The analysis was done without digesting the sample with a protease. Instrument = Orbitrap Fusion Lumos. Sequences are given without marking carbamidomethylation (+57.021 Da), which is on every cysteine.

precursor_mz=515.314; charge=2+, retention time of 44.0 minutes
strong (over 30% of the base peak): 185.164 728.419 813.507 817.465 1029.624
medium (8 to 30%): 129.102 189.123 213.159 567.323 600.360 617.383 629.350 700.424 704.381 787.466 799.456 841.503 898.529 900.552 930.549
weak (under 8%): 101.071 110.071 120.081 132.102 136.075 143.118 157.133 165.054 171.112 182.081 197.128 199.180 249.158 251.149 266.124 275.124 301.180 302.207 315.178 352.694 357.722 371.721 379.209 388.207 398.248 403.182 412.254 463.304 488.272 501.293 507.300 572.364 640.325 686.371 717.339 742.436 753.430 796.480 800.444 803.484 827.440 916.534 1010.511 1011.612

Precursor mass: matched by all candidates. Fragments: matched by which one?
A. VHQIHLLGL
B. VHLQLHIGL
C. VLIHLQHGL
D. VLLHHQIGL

Option D. The matched b and y ions number 7 for A, 7 for B, 11 for C and 14 for D.

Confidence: firm, 99%
Peak annotations: {"728.419": "b6", "813.507": "a7", "1029.624": "precursor", "817.465": "y7", "185.164": "a2", "841.503": "b7", "898.529": "b8", "930.549": "y8", "213.159": "b2", "704.381": "y6", "700.424": "a6", "600.360": "b5", "567.323": "y5", "189.123": "y2", "132.102": "y1", "388.207": "int(LHH)", "572.364": "a5", "275.124": "int(HH)", "110.071": "immonium H", "266.124": "int(HQ)", "463.304": "b4", "302.207": "y3", "800.444": "y7-NH3", "403.182": "int(HHQ)", "171.112": "y2-H2O", "101.071": "immonium Q", "412.254": "b7-H2O++", "501.293": "int(LLHH)", "352.694": "y6++", "379.209": "int(HQI)", "251.149": "int(LH)"}